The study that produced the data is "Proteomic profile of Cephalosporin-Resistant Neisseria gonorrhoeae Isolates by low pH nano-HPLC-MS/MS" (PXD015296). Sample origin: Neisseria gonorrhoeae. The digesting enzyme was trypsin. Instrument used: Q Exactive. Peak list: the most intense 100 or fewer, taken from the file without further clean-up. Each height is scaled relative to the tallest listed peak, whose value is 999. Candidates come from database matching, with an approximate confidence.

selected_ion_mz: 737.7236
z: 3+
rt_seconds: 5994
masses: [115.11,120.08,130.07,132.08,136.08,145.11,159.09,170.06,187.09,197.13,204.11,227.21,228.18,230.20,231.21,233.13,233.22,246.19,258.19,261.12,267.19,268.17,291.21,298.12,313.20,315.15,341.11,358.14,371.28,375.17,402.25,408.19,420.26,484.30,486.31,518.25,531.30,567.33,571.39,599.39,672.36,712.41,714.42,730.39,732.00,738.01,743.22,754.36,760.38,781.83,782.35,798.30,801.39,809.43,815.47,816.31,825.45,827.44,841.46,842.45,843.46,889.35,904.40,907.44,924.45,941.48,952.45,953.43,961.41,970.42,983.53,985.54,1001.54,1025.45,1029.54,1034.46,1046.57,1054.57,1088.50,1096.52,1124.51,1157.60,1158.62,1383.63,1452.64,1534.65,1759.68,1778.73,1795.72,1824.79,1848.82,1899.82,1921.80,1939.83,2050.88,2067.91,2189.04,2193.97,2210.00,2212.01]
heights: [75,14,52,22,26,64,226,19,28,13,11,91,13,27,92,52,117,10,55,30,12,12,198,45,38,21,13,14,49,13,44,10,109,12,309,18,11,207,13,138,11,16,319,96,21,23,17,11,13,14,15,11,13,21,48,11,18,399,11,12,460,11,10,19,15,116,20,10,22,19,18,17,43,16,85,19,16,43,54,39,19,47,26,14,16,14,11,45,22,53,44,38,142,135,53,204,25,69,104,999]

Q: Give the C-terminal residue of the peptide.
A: Residue: lysine (K).

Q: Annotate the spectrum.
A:
m/z 291.21: y1 +K[+144.1021]
m/z 420.26: y2 +E
m/z 567.33: y3 +F
m/z 730.39: y4 +Y
m/z 827.44: y5 +P
m/z 941.48: y6 +N
m/z 1054.57: y7 +I
m/z 258.19: b1 +[+144.1021]-L
m/z 371.28: b2 +I
m/z 486.31: b3 +D
m/z 599.39: b4 +I
m/z 714.42: b5 +D
m/z 843.46: b6 +E
m/z 1029.54: b7 +W
m/z 1157.60: b8 +Q
m/z 402.25: y2-H2O
m/z 809.43: y5-H2O
m/z 924.45: y6-NH3
m/z 825.45: b6-H2O
m/z 230.20: a1
m/z 571.39: a4
m/z 815.47: a6
m/z 1001.54: a7
m/z 233.13: internal PY-CO
m/z 261.12: internal PY
m/z 315.15: internal WQ
m/z 375.17: internal NPY
m/z 408.19: internal PYF
m/z 120.08: immonium F
m/z 136.08: immonium Y
m/z 159.09: immonium W
m/z 145.11: whole tag
m/z 115.11: tag reporter

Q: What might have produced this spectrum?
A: [+144.1021]-LIDIDEWQINPYFEK[+144.1021], probability 0.99

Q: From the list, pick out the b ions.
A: b1, b2, b3, b4, b5, b6, b7 and b8.

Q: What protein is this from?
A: Glutamate--cysteine ligase (gshA, A0A1D3FNH4), residues 225 to 239.

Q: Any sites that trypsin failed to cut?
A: None were missed.

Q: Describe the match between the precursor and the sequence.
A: Expected m/z 737.7240; deviation -0.6 ppm.